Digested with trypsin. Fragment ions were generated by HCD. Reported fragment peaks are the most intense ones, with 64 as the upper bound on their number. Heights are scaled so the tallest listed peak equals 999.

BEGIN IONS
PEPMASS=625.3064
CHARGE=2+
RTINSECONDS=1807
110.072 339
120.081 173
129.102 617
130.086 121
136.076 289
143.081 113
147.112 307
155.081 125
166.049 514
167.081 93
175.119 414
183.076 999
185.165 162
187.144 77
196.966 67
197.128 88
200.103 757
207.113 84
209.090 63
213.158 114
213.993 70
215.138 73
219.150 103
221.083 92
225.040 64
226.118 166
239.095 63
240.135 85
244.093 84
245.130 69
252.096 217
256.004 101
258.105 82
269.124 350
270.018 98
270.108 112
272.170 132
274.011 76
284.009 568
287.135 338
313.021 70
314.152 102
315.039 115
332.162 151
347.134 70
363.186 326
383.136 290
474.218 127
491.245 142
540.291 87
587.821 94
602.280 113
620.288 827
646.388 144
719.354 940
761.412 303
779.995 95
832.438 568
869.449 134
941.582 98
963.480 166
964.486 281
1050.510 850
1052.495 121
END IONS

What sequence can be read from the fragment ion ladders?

Charge 2+ and m/z 625.3064 put the neutral mass of the precursor at 1248.598 Da.

y ladder, starting at 19.018 for water plus a proton, read from the C-terminus:
y1 147.112: +128.094 = K
y3 363.186: +216.074 = a gap (could be D + T, or E + S, in either order)
y4 491.245: +128.059 = Q
y5 620.288: +129.043 = E
y6 719.354: +99.066 = V
y7 832.438: +113.084 = L/I
y8 963.480: +131.042 = M
y9 1050.510: +87.030 = S
Last y -> MH+ (whole peptide): 199.10 = a gap (could be A + Q, in either order)

b ladder as read from the N-terminus, with a proton (1.007) as the base:
b2 200.103: +199.096 = a gap (could be A + Q, in either order)
b3 287.135: +87.032 = S

Reading, N- to C-terminus: <gap 199.096>SMLVEQ<gap 216.074>K (unresolved stretches are given as masses). L stands for leucine or isoleucine, which have the same mass.

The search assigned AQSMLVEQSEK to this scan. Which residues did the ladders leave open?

The gap of 199.096 is AQ, calculated 199.096.
The gap of 216.074 is SE, calculated 216.075.
Peptide mass: 1248.602 Da (calculated).

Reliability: confident, 99%
Peak identities: y1 at 147.112 | y3 at 363.186 | y4 at 491.245 | y5 at 620.288 | y6 at 719.354 | y7 at 832.438 | y8 at 963.480 | y9 at 1050.510 | b2 at 200.103 | b3 at 287.135 | y1-H2O at 129.102 | y1-NH3 at 130.086 | y4-NH3 at 474.218 | y5-H2O at 602.280 | b2-NH3 at 183.076 | b3-H2O at 269.124 | b3-NH3 at 270.108 | int LV-CO at 185.165 | int LV at 213.158 | int ML at 245.130 | int EQ at 258.105 | int SML-H2O at 314.152 | int SML at 332.162